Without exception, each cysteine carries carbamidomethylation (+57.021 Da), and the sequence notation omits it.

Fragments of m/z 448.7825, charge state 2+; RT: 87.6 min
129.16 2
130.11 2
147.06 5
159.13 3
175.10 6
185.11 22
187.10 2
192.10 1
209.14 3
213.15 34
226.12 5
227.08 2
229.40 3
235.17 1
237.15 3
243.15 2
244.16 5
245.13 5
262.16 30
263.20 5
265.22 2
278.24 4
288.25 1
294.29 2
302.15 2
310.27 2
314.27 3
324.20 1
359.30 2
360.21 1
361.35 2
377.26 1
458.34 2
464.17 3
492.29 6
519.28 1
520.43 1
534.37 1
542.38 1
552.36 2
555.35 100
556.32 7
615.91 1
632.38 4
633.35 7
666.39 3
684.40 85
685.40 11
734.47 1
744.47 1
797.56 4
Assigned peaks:
y1	175.10
y4	458.34
y5	555.35
y5++	278.24
y6	684.40
y7	797.56
b2	213.15
b5	552.36
y6-H2O	666.39
a2	185.11
a3	314.27
y5 iso1	556.32
y6 iso1	685.40
Best match: VLEPLGIR (confidence 70%); else VLEPLGLR (confidence 30%)
I/L variants: identical fragment masses.
Neutral mass: 895.550 Da

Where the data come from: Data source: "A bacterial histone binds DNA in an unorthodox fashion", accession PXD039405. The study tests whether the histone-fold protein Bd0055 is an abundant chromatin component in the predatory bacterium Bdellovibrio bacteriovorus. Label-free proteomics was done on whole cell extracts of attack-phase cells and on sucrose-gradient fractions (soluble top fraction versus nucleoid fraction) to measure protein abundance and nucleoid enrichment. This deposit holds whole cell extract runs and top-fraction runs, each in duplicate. Protein cleavage by trypsin. Fragmented by CID. Fragment tolerance: 0.5 m/z.